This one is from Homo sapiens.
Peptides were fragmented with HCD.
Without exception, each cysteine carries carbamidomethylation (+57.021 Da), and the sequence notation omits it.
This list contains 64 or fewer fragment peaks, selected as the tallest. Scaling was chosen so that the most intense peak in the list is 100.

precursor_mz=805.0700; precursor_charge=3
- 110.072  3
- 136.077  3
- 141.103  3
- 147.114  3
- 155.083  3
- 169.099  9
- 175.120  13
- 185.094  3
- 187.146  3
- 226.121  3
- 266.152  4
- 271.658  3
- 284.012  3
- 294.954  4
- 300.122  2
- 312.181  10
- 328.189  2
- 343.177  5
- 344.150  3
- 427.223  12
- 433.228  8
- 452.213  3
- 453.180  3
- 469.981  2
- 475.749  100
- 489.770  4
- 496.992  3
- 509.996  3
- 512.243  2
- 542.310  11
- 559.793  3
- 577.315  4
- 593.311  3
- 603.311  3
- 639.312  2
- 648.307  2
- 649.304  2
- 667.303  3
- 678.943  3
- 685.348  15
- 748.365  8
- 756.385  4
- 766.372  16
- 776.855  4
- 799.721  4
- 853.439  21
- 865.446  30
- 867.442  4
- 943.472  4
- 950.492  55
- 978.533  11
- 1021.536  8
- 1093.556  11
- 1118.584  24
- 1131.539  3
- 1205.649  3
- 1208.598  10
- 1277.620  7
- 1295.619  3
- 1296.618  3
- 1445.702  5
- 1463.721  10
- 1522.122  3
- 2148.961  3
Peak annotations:
y1 +R 175.120
y2 +H 312.181
y5 +PFE 685.348
y5^2+ 343.177
y6 +A 756.385
y7 +P 853.439
y7^2+ 427.223
y8 +P 950.492
y8^2+ 475.749
y9 +A 1021.536
y10 +P 1118.584
y10^2+ 559.793
y11^2+ +S 603.311
b5 452.213
b8 +AGS 667.303
b9 +V 766.372
b10 +V 865.446
b11 +L 978.533
b12 +D 1093.556
b13 +D 1208.598
b14 +S 1295.619
b16 +PA 1463.721
b8-H2O 649.304
b9-H2O 748.365
b14-H2O 1277.620
b16-H2O 1445.702
a8 639.312
internal-PA-CO 141.103
internal-PG 155.083
internal-PA 169.099
internal-SP 185.094
internal-PGA 226.121
internal-PAP 266.152
internal-DSP 300.122
internal-VLD 328.189
internal-LDD 344.150
H immonium 110.072
b14 isotope 1296.618
Peptide call: PPGAEAGSVVLDDSPAPPAPFEHR
How sure: 98%
Lower-ranked matches: none close
Calculated mass: 2412.1710 Da; Precursor mass error: +7.1 ppm; Cleavages seen: 15 of 23; Organism: Homo sapiens; Measured neutral mass: 2412.188 Da